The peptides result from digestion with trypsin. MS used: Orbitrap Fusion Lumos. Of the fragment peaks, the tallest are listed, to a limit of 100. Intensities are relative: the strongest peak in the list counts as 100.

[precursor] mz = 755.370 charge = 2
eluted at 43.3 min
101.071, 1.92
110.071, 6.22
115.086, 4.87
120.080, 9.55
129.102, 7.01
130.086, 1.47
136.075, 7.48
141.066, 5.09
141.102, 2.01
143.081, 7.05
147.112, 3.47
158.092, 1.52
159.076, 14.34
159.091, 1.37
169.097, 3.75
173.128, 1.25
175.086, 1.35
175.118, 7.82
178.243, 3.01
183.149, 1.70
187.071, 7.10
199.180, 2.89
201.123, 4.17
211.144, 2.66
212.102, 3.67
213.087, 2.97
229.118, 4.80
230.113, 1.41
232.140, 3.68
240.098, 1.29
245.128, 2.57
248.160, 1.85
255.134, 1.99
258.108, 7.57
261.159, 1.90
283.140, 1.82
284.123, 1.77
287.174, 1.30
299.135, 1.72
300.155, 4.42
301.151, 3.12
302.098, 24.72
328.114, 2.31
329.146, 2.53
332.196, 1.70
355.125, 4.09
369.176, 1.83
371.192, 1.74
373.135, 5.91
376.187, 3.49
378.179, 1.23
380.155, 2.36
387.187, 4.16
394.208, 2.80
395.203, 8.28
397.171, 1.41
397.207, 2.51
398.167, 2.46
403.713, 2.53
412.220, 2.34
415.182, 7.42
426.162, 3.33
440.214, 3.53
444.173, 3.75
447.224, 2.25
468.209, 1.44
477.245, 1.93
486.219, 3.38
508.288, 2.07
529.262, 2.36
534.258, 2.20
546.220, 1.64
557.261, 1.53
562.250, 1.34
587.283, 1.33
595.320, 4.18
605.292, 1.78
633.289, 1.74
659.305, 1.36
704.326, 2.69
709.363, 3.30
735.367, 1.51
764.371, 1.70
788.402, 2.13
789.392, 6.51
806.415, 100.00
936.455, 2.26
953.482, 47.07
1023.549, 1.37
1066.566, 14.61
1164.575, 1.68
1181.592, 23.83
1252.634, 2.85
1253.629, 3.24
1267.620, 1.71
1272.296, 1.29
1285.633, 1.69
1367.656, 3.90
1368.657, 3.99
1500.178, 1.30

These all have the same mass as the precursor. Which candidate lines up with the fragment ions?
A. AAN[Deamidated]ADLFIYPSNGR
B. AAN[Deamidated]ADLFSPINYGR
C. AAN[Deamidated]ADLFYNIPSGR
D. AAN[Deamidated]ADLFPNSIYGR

Option D. Match counts for b and y ions: 17 for A, 17 for B, 16 for C and 20 for D.

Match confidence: confident
Assigned peaks: 806.415: y7, 953.482: y8, 302.098: internal-N[Deamidated]AD, 1181.592: y10, 1066.566: y9, 159.076: internal-AN[Deamidated]-CO, 120.080: F immonium, 395.203: y3, 175.118: y1, 258.108: b3, 136.075: Y immonium, 415.182: internal-N[Deamidated]ADL, 187.071: internal-AN[Deamidated], 143.081: b2, 789.392: y7-NH3, 373.135: internal-AN[Deamidated]AD, 115.086: a2, 229.118: internal-DL, 300.155: internal-ADL, 595.320: y5, 201.123: internal-SI, 1368.657: y12 isotope, 1367.656: y12, 444.173: b5, 232.140: y2, 212.102: internal-PN, 376.187: internal-DLF, 426.162: b5-H2O, 709.363: y6, 1253.629: y11 isotope, 301.151: a4, 1252.634: y11, 704.326: b7, 245.128: internal-FP, 329.146: b4, 403.713: y7 2+, 529.262: a6, 412.220: internal-PNSI, 936.455: y8-NH3, 447.224: internal-ADLF, 788.402: y7-H2O, 508.288: y4, 477.245: y8 2+, 261.159: internal-LF, 299.135: internal-PNS, 1164.575: y10-NH3, 557.261: b6, 158.092: y1-NH3, 230.113: a3, 240.098: b3-H2O, 173.128: internal-SI-CO, 378.179: y3-NH3